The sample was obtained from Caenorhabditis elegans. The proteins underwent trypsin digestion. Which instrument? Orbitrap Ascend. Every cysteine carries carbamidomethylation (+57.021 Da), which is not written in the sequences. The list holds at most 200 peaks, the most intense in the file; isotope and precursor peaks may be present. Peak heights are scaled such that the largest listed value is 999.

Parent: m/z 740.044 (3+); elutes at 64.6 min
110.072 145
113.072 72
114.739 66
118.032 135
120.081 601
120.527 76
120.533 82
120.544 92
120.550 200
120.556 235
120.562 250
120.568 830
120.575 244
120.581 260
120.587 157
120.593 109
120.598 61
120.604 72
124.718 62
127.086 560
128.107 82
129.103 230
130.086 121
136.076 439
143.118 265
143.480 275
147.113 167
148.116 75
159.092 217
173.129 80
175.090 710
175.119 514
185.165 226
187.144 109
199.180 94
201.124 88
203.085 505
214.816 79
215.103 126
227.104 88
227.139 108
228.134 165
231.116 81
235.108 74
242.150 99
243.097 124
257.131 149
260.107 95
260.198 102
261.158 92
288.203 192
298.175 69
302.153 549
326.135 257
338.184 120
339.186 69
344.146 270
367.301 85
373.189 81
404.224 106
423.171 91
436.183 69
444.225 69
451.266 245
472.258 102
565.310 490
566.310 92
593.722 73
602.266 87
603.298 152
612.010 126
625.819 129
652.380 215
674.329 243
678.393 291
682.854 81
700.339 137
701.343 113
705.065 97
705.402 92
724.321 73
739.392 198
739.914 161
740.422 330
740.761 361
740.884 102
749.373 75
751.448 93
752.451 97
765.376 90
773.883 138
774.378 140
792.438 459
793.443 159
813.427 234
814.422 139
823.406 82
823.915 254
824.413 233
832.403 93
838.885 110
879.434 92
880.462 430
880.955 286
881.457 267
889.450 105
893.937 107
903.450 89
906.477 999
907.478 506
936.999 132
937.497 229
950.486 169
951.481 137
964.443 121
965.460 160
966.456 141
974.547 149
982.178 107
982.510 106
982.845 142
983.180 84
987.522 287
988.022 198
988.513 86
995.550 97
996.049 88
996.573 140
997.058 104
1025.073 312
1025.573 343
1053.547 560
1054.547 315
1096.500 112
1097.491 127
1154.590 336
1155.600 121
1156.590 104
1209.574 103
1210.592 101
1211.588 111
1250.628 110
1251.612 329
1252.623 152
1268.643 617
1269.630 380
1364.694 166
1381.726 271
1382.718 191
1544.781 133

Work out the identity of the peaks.
y(1): 175.119
y(2): 288.203
y(3): 451.266
y(4): 565.310
y(5): 678.393
y(6): 792.438
y(7): 906.477
y(8): 1053.547
y(9): 1154.590
y(10): 1268.643
y(11): 1381.726
y(12): 1544.781
b(2): 203.085
b(3): 302.153
b(5): 472.258
b(6): 603.298
b(9): 950.486
y(7)-NH3: 889.450
y(10)-H2O: 1250.628
y(10)-NH3: 1251.612
y(10)-H2O²⁺: 625.819
y(11)-NH3: 1364.694
y(11)-NH3²⁺: 682.854
y(15)-NH3²⁺: 893.937
a(2): 175.090
internal LN: 228.134
internal MV: 231.116
internal AY: 235.108
internal GMA: 260.107
internal IGMA: 373.189
internal GMAY: 423.171
immonium F: 120.081
immonium Y: 136.076
y(4) M+1: 566.310
y(6) M+1: 793.443
y(7) M+1: 907.478
b(9) M+1: 951.481
y(8) M+1: 1054.547
y(9) M+1: 1155.600
y(10)-NH3 M+1: 1252.623
y(11) M+1: 1382.718

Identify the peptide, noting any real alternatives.
AMVIGMAYLNTFNNLNYLR, 0.99

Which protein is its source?
Chromosome condensation protein dpy-27 (dpy-27, P48996), residues 310 to 328.